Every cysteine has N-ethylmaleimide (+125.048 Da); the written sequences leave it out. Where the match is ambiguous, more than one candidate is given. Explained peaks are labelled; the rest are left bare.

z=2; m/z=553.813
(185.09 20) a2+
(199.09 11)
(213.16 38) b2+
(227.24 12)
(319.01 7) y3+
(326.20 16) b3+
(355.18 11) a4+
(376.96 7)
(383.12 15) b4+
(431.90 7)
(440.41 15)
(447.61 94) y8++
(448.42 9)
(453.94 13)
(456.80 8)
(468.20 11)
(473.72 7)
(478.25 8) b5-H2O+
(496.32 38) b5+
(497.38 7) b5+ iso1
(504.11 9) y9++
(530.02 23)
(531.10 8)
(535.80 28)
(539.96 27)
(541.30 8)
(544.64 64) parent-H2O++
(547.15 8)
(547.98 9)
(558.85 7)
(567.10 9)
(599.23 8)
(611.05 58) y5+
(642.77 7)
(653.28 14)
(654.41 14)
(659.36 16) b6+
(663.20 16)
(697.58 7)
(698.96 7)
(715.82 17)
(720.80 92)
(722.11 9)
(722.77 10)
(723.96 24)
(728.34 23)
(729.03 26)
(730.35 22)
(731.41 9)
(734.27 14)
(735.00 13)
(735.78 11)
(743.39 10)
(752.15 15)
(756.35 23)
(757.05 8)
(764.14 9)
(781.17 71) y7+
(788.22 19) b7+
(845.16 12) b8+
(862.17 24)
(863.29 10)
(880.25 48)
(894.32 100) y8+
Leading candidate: VIIGLYEGSR [secure, 99%]
Modified residues: none
Chemical formula: C50H83N13O15
Share of listed intensity explained: 46%
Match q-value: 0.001
Measured neutral mass: 1105.611 Da
Cleavage: one end was not made by the enzyme
Stretches of unproven order: S9-R10

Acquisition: The proteins had been digested by trypsin. The measurements used Orbitrap Fusion Lumos as the mass spectrometer and CID for fragmentation. The fragment scans are low resolution (about ±0.5 m/z).